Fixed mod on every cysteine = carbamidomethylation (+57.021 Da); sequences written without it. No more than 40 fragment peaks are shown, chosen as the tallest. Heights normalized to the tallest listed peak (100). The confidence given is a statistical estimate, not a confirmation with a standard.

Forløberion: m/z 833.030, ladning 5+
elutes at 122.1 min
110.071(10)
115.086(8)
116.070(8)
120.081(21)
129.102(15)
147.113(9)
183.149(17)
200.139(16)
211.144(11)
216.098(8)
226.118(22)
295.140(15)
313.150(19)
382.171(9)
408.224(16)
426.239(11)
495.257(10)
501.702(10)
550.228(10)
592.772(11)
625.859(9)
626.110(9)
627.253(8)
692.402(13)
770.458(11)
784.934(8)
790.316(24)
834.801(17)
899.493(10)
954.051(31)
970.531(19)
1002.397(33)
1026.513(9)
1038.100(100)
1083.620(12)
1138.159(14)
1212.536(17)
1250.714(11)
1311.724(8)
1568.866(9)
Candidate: MTEQHYPDPIQSFSPQSIPAPLKGSIDILAEGRPALEK (90%)
Explained intensity: 79%
Backbone bonds with an ion: 16 of 37
Organism: Mus musculus
Peak annotations: immonium H at 110.071 | immonium F at 120.081 | y1-H2O at 129.102 | y1 at 147.113 | internal PI-CO at 183.149 | internal PI at 211.144 | internal QS at 216.098 | internal PQ at 226.118 | internal SPQ-H2O at 295.140 | internal SPQ at 313.150 | b8²⁺ at 501.702 | b9²⁺ at 550.228 | b5 at 627.253 | y20³⁺ at 692.402 | y7 at 770.458 | y15²⁺ at 784.934 | b6 at 790.316 | y8 at 899.493 | y18²⁺ at 954.051 | y9 at 970.531 | b8 at 1002.397 | y20²⁺ at 1038.100 | y10 at 1083.620 | y22²⁺ at 1138.159 | b10 at 1212.536 | y24²⁺ at 1250.714 | y12 at 1311.724 | y15 at 1568.866

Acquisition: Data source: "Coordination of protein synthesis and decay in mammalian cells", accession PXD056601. Taxonomy: Mus musculus. Protease for the digest: trypsin. Data were collected with HCD fragmentation on Orbitrap Exploris 480.